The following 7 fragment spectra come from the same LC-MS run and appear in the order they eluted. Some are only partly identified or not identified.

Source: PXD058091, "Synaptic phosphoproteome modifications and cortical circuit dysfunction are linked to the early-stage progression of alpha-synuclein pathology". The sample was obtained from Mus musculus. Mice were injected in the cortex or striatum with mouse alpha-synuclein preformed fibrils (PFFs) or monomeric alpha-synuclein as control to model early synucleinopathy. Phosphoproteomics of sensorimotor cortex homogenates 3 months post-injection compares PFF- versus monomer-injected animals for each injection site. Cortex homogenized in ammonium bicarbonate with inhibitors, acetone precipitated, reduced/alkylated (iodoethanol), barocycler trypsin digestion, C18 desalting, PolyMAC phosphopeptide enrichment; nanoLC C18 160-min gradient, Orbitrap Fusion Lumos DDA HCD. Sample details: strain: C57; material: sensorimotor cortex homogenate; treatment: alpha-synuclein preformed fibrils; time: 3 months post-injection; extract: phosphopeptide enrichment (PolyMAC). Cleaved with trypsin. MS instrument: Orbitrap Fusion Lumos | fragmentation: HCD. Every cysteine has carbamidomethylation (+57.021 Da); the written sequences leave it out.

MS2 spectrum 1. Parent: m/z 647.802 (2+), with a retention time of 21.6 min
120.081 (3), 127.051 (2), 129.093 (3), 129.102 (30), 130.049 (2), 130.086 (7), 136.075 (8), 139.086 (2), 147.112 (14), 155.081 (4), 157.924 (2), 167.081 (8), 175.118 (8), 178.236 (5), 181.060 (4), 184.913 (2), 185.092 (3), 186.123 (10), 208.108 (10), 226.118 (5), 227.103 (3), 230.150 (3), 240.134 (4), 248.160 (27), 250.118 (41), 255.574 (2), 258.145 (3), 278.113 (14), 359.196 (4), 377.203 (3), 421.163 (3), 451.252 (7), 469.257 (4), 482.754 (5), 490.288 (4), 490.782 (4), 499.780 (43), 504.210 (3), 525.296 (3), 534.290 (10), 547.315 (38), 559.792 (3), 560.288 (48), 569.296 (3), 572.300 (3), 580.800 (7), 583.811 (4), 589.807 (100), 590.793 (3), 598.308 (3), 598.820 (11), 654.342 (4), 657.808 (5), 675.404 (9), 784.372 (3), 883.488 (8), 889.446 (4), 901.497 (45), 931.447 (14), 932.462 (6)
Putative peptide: (+42.01)-SS(+79.97)PPEGKLETK [high, 98%]
Calculated monoisotopic mass: 1293.5854 Da
Share of listed intensity explained: 34%
From protein: Death-associated protein 1 (Dap, Q91XC8)
Precursor neutral mass: 1293.589 Da
Fragment assignments: 901.497 (y8) | 499.780 (y9++) | 129.102 (y1-H2O) | 248.160 (y2) | 147.112 (y1) | 534.290 (y10-H3PO4++) | 675.404 (y6) | 883.488 (y8-H2O) | 130.086 (y1-NH3) | 451.252 (y8++) | 490.288 (y4) | 654.342 (int. PEGKLE) | 359.196 (y3-H2O) | 377.203 (y3) | 230.150 (y2-H2O) | 130.049 (b1)

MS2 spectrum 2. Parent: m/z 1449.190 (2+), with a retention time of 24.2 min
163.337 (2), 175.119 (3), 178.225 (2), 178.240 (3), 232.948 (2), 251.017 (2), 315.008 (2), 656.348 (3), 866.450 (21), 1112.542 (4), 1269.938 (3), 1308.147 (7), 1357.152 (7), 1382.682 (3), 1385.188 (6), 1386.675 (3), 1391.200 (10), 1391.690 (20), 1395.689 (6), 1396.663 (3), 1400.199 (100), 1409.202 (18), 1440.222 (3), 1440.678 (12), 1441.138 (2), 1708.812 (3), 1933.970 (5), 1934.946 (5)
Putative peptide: SPSQQRLS(+79.97)PQGQQPVSPQSGSPQQQR [medium, 70%]; else S(+79.97)PSQQRLSPQGQQPVSPQSGSPQQQR [very low, 10%]; else SPS(+79.97)QQRLSPQGQQPVSPQSGSPQQQR [very low, 5%]
The doubt is over which residue is modified.
From protein: Synapsin-3 (Syn3, Q8JZP2)
Precursor neutral mass: 2896.365 Da
Fragment assignments for the leading candidate: 1400.199 (p-H3PO4++) | 866.450 (b8-H3PO4) | 1440.678 (p-NH3++) | 1308.147 (y24-H3PO4++) | 1357.152 (y24++) | 1395.689 (y13) | 1933.970 (y18) | 1112.542 (y10) | 656.348 (y5) | 1396.663 (y25-H2O++) | 175.119 (y1) | 1708.812 (y16)

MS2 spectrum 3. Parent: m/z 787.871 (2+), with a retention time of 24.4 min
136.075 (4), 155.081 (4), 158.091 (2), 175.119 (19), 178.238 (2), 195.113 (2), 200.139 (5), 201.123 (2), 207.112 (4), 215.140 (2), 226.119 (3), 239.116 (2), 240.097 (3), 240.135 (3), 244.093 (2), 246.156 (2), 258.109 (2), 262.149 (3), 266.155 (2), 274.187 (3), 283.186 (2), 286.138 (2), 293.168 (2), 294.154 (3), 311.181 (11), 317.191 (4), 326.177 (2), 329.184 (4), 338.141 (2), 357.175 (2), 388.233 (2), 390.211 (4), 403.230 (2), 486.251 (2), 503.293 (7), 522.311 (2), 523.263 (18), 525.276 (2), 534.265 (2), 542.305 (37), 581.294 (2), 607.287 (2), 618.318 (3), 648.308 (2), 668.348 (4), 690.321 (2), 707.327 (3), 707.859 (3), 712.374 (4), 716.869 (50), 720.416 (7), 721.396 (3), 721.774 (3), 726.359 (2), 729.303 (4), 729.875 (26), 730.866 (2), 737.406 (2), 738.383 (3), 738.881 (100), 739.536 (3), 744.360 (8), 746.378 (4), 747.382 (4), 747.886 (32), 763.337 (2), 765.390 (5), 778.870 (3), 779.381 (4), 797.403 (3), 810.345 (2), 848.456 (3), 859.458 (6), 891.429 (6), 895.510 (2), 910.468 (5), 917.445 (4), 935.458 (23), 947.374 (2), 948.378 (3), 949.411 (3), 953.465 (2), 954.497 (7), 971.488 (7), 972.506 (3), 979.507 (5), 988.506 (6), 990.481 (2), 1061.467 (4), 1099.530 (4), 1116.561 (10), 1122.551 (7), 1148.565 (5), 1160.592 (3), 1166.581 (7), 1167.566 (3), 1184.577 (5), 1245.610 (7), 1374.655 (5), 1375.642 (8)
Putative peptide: GPRPDLETS(+79.97)PGAAAR [fairly high, 90%]; else GPRPDLET(+79.97)SPGAAAR [very low, 5%]
The doubt is over which residue is modified.
Calculated monoisotopic mass: 1573.7250 Da
Share of listed intensity explained: 42%
From protein: Capping protein, Arp2/3 and myosin-I linker protein 2 (Carmil2, Q3V3V9)
Precursor neutral mass: 1573.727 Da
Fragment assignments for the leading candidate: 738.881 (p-H3PO4++) | 542.305 (y6) | 935.458 (b9-H3PO4) | 175.119 (y1) | 523.263 (b5) | 311.181 (b3) | 954.497 (y10-H3PO4) | 1166.581 (y12-H3PO4) | 765.390 (b7) | 317.191 (y3) | 747.382 (b7-H2O) | 712.374 (y8-H3PO4) | 155.081 (b2) | 778.870 (p-H2O++) | 294.154 (b3-NH3) | 226.119 (int. PGA) | 388.233 (y4) | 525.276 (y6-NH3) | 293.168 (b3-H2O) | 283.186 (a3) | 158.091 (y1-NH3) | 810.345 (y8) | 246.156 (y2)
Another precursor seems to contribute: AKEEQELQDIQSR (2+), giving 200.139 (b2) | 262.149 (y2) | 329.184 (b3) | 390.211 (y3) | 503.293 (y4) | 618.318 (y5) | 746.378 (y6) | 859.458 (y7) | 988.506 (y8) | 1116.561 (y9) | 1184.577 (b10) | 1245.610 (y10) | 1374.655 (y11)

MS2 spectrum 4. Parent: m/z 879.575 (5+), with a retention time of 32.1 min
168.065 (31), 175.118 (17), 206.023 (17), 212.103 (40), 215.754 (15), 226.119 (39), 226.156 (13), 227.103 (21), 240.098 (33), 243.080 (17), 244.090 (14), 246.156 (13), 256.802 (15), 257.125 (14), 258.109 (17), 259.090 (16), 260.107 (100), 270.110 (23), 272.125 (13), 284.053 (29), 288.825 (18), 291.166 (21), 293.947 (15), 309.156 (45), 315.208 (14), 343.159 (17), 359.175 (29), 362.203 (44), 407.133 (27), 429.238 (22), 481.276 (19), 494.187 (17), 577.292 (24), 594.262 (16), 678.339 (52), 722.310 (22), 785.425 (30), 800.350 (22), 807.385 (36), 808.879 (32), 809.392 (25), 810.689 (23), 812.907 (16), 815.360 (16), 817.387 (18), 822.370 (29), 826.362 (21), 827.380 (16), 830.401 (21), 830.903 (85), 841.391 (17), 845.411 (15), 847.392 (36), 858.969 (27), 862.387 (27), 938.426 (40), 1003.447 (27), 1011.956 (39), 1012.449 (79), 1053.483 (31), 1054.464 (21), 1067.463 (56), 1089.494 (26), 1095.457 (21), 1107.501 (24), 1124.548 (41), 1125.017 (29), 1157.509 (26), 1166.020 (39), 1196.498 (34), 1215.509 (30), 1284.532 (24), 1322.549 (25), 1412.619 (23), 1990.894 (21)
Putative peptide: MQVDQEEPHTEEQQQQPQT(+79.97)PAENKAESEEMETSQAGSK [fairly high, 85%]
Calculated monoisotopic mass: 4392.8272 Da
Share of listed intensity explained: 36%
From protein: Heat shock 70 kDa protein 4 (Hspa4, Q61316)
Precursor neutral mass: 4392.839 Da
Fragment assignments: 260.107 (b2) | 1012.449 (y19++ M+1) | 1067.463 (y10) | 678.339 (y7) | 362.203 (y4) | 938.426 (y9) | 1166.020 (y22-H3PO4++) | 1011.956 (y19++) | 807.385 (y8) | 1196.498 (y11) | 1053.483 (y20-H3PO4++) | 359.175 (b3) | 1003.447 (y19-NH3++) | 407.133 (int. PQT(+79.97)) | 577.292 (y6) | 722.310 (int. PHTEEQ) | 291.166 (y3) | 243.080 (b2-NH3) | 343.159 (int. QVD) | 257.125 (int. QAG)

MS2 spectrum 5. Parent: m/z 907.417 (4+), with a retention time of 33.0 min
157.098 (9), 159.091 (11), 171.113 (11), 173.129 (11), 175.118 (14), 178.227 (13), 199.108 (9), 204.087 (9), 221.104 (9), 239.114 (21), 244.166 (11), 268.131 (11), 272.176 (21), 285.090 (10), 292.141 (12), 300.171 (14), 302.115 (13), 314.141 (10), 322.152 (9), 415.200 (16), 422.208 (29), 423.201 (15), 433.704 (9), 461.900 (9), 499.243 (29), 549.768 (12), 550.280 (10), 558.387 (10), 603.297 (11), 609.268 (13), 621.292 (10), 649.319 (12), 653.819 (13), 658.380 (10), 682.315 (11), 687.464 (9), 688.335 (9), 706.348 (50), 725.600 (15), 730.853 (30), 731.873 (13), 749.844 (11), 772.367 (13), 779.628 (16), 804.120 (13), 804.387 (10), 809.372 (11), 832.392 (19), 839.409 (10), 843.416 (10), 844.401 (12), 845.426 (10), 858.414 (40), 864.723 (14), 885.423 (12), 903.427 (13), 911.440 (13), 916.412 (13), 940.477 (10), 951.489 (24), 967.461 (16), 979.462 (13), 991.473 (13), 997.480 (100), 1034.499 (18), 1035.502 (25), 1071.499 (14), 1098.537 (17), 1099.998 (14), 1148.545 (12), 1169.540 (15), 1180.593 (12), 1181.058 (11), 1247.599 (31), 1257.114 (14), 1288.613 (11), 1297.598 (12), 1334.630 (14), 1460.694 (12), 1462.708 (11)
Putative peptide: IWDPTPSHTPAGAATPGRGDT(+79.97)PGHATPGHGGATSSAR [medium, 75%]; else IWDPTPSHTPAGAAT(+79.97)PGRGDTPGHATPGHGGATSSAR [very low, 10%]
The doubt is over which residue is modified.
From protein: Splicing factor 3B subunit 1 (Sf3b1, Q99NB9)
Precursor neutral mass: 3625.639 Da
Fragment assignments for the leading candidate: 997.480 (y11) | 706.348 (y8) | 1247.599 (y28-H3PO4++) | 730.853 (y16++) | 499.243 (y11++) | 422.208 (y9++) | 1035.502 (b9) | 239.114 (int. HT) | 272.176 (a2) | 832.392 (y27+++) | 1098.537 (y12) | 415.200 (b3) | 423.201 (int. TPSH) | 300.171 (b2) | 864.723 (y28+++) | 1071.499 (y34+++) | 175.118 (y1) | 772.367 (y17-H3PO4++) | 979.462 (y11-H2O) | 302.115 (int. WD) | 653.819 (y14++) | 292.141 (int. PGH) | 1460.694 (y16) | 549.768 (y12++) | 649.319 (y7) | 682.315 (y15++) | 1288.613 (y14-H2O) | 159.091 (immonium W) | 171.113 (int. PT-CO) | 843.416 (y9) | 688.335 (y8-H2O) | 199.108 (int. PT) | 322.152 (int. PSH) | 221.104 (int. HT-H2O)

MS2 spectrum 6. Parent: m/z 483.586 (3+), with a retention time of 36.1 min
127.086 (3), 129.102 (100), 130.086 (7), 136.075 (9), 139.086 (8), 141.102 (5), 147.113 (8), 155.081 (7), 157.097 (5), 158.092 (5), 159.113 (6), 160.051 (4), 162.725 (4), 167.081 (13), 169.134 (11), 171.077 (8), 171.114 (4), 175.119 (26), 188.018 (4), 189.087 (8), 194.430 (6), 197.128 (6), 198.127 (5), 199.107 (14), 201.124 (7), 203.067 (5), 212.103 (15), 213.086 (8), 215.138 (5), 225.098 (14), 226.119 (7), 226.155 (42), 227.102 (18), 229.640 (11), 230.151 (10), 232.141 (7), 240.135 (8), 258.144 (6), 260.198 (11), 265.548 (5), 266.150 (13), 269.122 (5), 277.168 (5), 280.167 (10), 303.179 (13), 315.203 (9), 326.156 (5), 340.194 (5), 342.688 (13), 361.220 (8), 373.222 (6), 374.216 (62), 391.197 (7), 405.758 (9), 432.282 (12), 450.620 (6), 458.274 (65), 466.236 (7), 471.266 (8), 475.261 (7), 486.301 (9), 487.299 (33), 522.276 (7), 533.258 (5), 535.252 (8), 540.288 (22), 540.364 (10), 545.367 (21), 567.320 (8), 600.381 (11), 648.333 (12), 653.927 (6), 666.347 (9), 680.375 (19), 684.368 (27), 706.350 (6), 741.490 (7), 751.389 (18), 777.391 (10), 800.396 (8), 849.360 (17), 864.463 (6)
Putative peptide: RVQSS(+79.97)PNLLAAGR [fairly high, 95%]
Calculated monoisotopic mass: 1447.7297 Da
Share of listed intensity explained: 23%
From protein: Sorbin and SH3 domain-containing protein 2 (Sorbs2, Q3UTJ2)
Precursor neutral mass: 1447.736 Da
Fragment assignments: 374.216 (y4) | 487.299 (y5) | 175.119 (y1) | 540.288 (b5-H3PO4) | 751.389 (b7-H3PO4) | 849.360 (b7) | 303.179 (y3) | 600.381 (y6) | 471.266 (b4) | 232.141 (y2) | 864.463 (b8-H3PO4) | 533.258 (y10++) | 158.092 (y1-NH3)

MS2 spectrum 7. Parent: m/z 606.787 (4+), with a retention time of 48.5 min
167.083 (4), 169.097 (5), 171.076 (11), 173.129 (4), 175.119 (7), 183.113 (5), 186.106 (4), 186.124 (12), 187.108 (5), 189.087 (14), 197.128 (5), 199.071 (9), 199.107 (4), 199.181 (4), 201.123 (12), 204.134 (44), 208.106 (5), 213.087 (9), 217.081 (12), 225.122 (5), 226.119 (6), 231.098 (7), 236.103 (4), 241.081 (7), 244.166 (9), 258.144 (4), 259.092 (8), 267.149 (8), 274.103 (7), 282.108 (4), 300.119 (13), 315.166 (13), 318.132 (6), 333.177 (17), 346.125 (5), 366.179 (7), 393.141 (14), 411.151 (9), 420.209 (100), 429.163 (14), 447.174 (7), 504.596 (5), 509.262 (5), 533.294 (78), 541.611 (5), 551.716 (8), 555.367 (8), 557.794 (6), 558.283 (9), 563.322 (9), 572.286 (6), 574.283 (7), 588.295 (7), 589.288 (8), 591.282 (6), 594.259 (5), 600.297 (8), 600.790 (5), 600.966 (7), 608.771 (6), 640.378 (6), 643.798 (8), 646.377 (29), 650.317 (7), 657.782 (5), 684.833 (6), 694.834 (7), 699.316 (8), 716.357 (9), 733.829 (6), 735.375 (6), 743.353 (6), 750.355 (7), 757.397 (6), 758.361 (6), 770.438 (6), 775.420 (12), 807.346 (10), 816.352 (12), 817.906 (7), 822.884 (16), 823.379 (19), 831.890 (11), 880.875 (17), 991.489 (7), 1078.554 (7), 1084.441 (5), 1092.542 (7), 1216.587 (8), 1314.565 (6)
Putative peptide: ESTESS(+79.97)PGKHLVTSEELISEGK [fairly high, 85%]; else ESTES(+79.97)SPGKHLVTSEELISEGK [very low, 10%]
The doubt is over which residue is modified.
Calculated monoisotopic mass: 2423.1105 Da
Share of listed intensity explained: 57%
From protein: ADP-sugar pyrophosphatase (Nudt5, Q9JKX6)
Precursor neutral mass: 2423.119 Da
Fragment assignments for the leading candidate: 420.209 (y4) | 533.294 (y5) | 204.134 (y2) | 646.377 (y6) | 333.177 (y3) | 880.875 (b16-H2O++) | 429.163 (b4-H2O) | 189.087 (a2) | 315.166 (y3-H2O) | 300.119 (b3-H2O) | 217.081 (b2) | 186.124 (y2-H2O) | 816.352 (b15-H2O++) | 775.420 (y7) | 201.123 (int. VT) | 199.071 (b2-H2O) | 213.087 (int. TE-H2O) | 551.716 (b10-H2O++) | 259.092 (int. EE) | 267.149 (y5++) | 1092.542 (y10) | 447.174 (b4) | 991.489 (y9) | 231.098 (int. TE) | 274.103 (int. SEG) | 241.081 (int. EE-H2O) | 1314.565 (b12-H2O) | 318.132 (b3) | 183.113 (int. VT-H2O) | 657.782 (b12-H2O++) | 346.125 (int. SEE) | 187.108 (y2-NH3) | 258.144 (y5-H2O++) | 173.129 (int. VT-CO)